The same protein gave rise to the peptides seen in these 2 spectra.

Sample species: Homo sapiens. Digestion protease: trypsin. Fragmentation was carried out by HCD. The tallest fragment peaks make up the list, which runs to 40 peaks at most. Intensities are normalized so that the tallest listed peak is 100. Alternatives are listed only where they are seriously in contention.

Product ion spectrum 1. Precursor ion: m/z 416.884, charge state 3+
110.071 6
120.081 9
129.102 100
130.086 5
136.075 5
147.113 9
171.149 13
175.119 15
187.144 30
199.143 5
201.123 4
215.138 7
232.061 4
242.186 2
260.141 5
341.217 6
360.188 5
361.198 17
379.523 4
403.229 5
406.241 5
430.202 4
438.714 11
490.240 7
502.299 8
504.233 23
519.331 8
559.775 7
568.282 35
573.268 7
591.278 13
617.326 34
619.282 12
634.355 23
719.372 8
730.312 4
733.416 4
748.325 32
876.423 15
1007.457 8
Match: LKMKEEEWR - near certain, 99%
Peak assignments:
- y8 2+, 568.282
- y5, 748.325
- y7 2+, 504.233
- y2, 361.198
- y6, 876.423
- y1, 175.119
- y4, 619.282
- y6 2+, 438.714
- y7, 1007.457
- y3, 490.240
- y5-H2O, 730.312
- y6-NH3 2+, 430.202
- b2, 242.186

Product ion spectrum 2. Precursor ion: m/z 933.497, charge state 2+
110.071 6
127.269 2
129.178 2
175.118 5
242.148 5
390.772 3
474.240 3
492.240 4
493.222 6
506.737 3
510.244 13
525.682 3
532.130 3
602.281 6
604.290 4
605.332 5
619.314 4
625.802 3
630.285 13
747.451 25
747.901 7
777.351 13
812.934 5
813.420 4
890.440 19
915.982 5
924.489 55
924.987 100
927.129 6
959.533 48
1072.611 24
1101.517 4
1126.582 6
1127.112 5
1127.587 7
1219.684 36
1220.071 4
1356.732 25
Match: QIMHHFIPDLLFAQR - near certain, 99%
Peak assignments:
- p-NH3 2+, 924.987
- p-H2O 2+, 924.489
- y8, 959.533
- y10, 1219.684
- y11, 1356.732
- y6, 747.451
- y9, 1072.611
- b7-NH3, 890.440
- b5-NH3, 630.285
- b6-NH3, 777.351
- b4, 510.244
- immonium H, 110.071
- b4-NH3, 493.222
- y1, 175.118
- b2, 242.148
- y13 2+, 812.934
- b4-H2O, 492.240
- b9-H2O, 1101.517

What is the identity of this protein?
Paired amphipathic helix protein Sin3a (SIN3A, Q96ST3).

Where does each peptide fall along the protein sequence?
LKMKEEEWR (699-707), QIMHHFIPDLLFAQR (814-828).

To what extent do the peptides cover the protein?
Sequence coverage is 2% (24 of 1273 residues).